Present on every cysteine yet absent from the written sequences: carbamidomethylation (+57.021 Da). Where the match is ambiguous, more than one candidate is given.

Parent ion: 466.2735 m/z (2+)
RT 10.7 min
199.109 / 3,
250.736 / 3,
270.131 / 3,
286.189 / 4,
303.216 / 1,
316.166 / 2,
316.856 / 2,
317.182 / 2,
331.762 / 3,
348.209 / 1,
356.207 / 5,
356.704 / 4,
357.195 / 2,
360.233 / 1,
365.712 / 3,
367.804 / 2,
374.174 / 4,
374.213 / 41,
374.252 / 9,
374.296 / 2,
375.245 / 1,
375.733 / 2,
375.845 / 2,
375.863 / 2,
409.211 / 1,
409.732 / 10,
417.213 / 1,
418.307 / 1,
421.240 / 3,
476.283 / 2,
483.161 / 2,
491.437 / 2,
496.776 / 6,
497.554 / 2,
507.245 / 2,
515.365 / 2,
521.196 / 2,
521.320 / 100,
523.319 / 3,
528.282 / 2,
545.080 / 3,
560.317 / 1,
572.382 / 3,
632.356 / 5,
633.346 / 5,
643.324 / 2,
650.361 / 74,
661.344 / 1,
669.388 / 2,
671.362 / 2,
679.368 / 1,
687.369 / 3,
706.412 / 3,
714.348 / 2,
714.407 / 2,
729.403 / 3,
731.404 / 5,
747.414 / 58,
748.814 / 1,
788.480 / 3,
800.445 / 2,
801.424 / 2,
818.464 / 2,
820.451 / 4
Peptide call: LAPEFAKR
Assignment confidence: 0.99
Calculated mass: 930.5287 Da
Explained intensity: 74%
Backbone bonds with an ion: 6 of 7
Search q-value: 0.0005
Neutral mass: 930.532 Da
Order not fixed by the main ion series: K7-R8
Peak labels:
y2-17 286.189
y2 303.216
int(PEF) 374.174
y6^2 374.213
y3 374.252
y7^2 409.732
y4 521.320
y5-18 632.356
y5-17 633.346
y5 650.361
y6-18 729.403
y6 747.414
y7-18 800.445
y7-17 801.424
y7 818.464

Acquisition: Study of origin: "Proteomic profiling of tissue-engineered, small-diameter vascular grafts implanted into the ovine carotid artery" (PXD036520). Taxonomy: Ovis aries. Protein cleavage by trypsin. The instrument in this experiment was timsTOF Pro.